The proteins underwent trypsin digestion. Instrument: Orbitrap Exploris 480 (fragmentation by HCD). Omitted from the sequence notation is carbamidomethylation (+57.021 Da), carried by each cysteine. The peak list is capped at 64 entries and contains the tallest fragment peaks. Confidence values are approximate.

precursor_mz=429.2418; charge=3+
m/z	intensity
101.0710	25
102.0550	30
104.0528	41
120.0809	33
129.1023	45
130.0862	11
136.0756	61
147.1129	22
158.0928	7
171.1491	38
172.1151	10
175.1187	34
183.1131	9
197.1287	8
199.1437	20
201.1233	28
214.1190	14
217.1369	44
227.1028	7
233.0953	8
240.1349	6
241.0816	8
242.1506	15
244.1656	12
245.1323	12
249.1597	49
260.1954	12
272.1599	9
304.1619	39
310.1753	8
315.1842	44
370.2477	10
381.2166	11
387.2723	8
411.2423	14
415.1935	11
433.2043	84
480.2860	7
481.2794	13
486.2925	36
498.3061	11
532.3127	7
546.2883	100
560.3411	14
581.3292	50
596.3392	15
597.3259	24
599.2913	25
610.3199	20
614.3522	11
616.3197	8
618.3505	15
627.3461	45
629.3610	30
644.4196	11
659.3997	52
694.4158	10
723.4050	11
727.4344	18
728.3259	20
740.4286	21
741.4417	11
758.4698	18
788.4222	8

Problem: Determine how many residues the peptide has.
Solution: Peptide length = 10 residues.

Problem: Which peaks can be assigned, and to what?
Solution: {"175.1187": "y1", "304.1619": "y2", "433.2043": "y3", "546.2883": "y4", "788.4222": "y6", "370.2477": "b3", "498.3061": "b4", "627.3461": "b5", "740.4286": "b6", "158.0928": "y1-17", "415.1935": "y3-18", "240.1349": "b2-17", "120.0809": "b2-18^2", "480.2860": "b4-18", "481.2794": "b4-17", "610.3199": "b5-17", "723.4050": "b6-17", "101.0710": "imm(Q)", "102.0550": "imm(E)"}

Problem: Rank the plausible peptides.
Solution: KQLQELIEER, 99%

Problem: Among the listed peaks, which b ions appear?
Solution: b3, b4, b5 and b6.

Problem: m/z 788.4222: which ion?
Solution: m/z 788.4222 is assigned as y6, that is, the last 6 residues (ELIEER), charge 1+.